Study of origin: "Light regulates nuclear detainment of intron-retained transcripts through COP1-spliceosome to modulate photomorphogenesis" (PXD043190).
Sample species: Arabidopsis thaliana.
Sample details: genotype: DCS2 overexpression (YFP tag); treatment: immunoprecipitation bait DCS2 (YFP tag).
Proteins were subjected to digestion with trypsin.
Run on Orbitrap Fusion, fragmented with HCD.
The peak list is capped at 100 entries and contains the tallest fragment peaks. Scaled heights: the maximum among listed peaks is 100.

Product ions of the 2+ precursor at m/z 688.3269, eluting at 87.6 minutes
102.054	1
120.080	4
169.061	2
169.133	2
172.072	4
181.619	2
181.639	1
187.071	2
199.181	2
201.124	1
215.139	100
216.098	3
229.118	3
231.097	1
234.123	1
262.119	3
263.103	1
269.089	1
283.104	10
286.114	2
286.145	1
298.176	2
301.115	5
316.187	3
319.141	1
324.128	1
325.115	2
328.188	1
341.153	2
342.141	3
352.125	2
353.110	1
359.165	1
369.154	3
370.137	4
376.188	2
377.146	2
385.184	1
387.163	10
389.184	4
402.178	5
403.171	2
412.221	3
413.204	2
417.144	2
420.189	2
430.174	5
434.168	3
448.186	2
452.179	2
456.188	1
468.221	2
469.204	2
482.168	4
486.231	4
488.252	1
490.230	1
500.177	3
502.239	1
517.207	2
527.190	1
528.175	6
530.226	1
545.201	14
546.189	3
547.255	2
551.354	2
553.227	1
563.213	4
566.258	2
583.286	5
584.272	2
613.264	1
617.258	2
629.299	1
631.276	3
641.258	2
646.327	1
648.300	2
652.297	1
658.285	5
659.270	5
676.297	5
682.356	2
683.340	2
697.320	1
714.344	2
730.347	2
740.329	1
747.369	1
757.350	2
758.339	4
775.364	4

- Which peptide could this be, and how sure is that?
  EGNFDLVGNNTPV
Estimated confidence: firm

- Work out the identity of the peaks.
  215.139,y2
545.201,b5-H2O
387.163,internal GNNT
283.104,b3-H2O
301.115,b3
659.270,b6-NH3
676.297,b6
658.285,b6-H2O
430.174,b4-H2O
583.286,y6-H2O
120.080,imm(F)
758.339,b7-NH3
563.213,b5
775.364,b7
172.072,internal GN
316.187,y3
546.189,b5-NH3
229.118,internal DL
262.119,internal NF
216.098,internal NT
412.221,y4-H2O
434.168,internal GNFD
584.272,y6-NH3
413.204,y4-NH3
169.061,b2-H2O
448.186,b4
377.146,internal NFD
376.188,internal FDL
683.340,y7-NH3
420.189,a4
648.300,a6
682.356,y7-H2O
286.114,internal GNN
187.071,b2
757.350,b7-H2O
298.176,y3-H2O
385.184,internal VGNN
747.369,a7
201.124,internal DL-CO
490.230,internal NFDL
328.188,internal DLV
102.054,a1
319.141,internal GNF
234.123,internal NF-CO
263.103,internal FD